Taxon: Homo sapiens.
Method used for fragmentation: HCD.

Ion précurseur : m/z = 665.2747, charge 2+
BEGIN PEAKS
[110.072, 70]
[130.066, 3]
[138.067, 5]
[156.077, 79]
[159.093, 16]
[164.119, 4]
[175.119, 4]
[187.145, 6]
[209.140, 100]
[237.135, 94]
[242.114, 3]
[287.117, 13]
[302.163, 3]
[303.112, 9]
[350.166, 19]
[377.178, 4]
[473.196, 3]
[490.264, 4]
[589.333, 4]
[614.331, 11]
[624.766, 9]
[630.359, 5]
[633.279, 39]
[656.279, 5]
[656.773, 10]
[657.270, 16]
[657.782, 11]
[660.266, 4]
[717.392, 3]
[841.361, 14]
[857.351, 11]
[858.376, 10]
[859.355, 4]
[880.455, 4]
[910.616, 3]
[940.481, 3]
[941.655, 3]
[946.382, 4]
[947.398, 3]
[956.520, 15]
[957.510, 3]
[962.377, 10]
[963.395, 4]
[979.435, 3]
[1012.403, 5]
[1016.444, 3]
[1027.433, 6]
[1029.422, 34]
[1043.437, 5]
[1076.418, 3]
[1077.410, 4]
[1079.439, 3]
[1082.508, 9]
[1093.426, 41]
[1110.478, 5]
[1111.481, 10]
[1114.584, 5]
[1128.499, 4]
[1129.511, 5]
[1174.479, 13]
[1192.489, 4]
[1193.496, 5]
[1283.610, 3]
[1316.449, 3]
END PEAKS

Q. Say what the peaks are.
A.
156.077: y(1)
287.117: y(2)
473.196: y(3)
859.355: y(7)
946.382: y(8)
1093.426: y(9)
1192.489: y(10)
237.135: b(2)
857.351: b(8)
1043.437: b(9)
1174.479: b(10)
138.067: y(1)-H2O
1029.422: y(9)-CH4SO
979.435: b(9)-CH4SO
1110.478: b(10)-CH4SO
209.140: a(2)
633.279: parent-CH4SO++
656.279: parent-H2O++
656.773: parent-NH3++
110.072: Imm-H
159.093: Imm-W
1193.496: y(10) 13C

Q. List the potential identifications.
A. HVM(ox)SNTGNWMH (85%)

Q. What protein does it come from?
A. Nucleoporin NUP35 (NUP35, Q8NFH5), residues 202 to 212.

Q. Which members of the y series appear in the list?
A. y1, y2, y3, y7, y8, y9 and y10.

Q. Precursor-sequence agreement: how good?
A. The m/z should be 665.2768 in theory, so the error is -3.1 ppm.

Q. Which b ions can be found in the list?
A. b2, b8, b9 and b10.